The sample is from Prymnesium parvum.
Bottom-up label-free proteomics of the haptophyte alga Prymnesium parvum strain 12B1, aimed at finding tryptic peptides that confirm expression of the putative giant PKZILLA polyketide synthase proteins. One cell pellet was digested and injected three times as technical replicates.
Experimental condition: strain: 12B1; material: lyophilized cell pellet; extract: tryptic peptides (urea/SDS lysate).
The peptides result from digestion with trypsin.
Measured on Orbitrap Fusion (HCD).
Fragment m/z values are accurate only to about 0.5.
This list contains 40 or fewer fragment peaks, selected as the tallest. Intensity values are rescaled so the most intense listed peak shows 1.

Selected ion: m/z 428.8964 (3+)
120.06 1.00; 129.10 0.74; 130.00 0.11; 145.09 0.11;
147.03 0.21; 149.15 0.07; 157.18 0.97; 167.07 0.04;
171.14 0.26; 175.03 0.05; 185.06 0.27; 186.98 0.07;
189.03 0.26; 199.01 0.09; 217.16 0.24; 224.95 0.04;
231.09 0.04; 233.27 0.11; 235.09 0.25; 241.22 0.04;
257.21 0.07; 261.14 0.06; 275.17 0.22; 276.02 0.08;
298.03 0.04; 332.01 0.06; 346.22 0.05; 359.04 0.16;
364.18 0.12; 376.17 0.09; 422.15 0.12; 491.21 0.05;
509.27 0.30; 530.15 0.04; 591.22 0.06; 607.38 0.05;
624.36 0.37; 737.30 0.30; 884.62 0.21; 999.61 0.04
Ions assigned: 147.03 -> y1; 275.17 -> y2; 422.15 -> y3; 509.27 -> y4; 624.36 -> y5; 737.30 -> y6; 884.62 -> y7; 999.61 -> y8; 185.06 -> b2; 129.10 -> y1-H2O; 257.21 -> y2-H2O; 167.07 -> b2-H2O; 530.15 -> b5-H2O; 157.18 -> a2; 120.06 -> Imm-F
Rank 1: ALTDFLDSFKK - high
PTMs: none
Monoisotopic mass: 1283.6762 Da
Precursor error: -6.8 ppm
Intensity explained: 66%
Bond coverage: 9 of 10
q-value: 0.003
Protein: GS catalytic domain-containing protein (AB1Y20_008876, A0AB34ISR6)
Organism: Prymnesium parvum
Neutral mass: 1283.667 Da
Residues whose order the peaks leave open: A1-L2